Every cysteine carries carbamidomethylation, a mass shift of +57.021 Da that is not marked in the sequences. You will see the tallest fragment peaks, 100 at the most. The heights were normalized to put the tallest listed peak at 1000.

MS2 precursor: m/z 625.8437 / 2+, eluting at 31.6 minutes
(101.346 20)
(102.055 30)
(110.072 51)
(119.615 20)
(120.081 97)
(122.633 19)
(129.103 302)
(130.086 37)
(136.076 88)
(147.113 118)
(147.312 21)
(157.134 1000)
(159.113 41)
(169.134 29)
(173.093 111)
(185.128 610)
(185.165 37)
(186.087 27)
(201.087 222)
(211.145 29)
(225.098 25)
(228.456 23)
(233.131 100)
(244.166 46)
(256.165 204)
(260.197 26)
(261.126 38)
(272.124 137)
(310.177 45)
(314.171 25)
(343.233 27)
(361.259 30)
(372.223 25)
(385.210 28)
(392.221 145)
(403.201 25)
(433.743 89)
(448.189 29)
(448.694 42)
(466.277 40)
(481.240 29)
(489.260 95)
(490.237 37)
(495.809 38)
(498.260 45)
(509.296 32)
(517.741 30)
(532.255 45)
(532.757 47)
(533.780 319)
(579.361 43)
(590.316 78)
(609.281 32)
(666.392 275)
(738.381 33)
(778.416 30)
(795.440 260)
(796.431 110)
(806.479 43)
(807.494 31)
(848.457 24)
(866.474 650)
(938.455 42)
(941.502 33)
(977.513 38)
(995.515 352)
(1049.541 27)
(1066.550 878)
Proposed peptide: AIAQ(deam)AESLRYK (high, 99%)
Chemical formula: C55H91N15O18 | Monoisotopic mass: 1249.6667 Da | Share of listed intensity explained: 80% | Cleavages seen: 10 of 10 | Order not fixed by the main ion series: none
Peak annotations:
  147.113 y1
  310.177 y2
  466.277 y3
  579.361 y4
  666.392 y5
  795.440 y6
  866.474 y7
  433.743 y7++
  995.515 y8
  498.260 y8++
  1066.550 y9
  533.780 y9++
  590.316 y10++
  185.128 b2
  256.165 b3
  385.210 b4
  941.502 b9
  129.103 y1-H2O
  130.086 y1-NH3
  778.416 y6-NH3
  848.457 y7-H2O
  977.513 y8-H2O
  489.260 y8-H2O++
  157.134 a2
  173.093 int. AQ(deam)-CO
  201.087 int. AQ(deam)
  272.124 int. AQ(deam)A
  314.171 int. IAQ(deam)
  102.055 immonium E
  136.076 immonium Y

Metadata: In terms of species, the sample is from Homo sapiens. For these spectra the fragmentation method was HCD.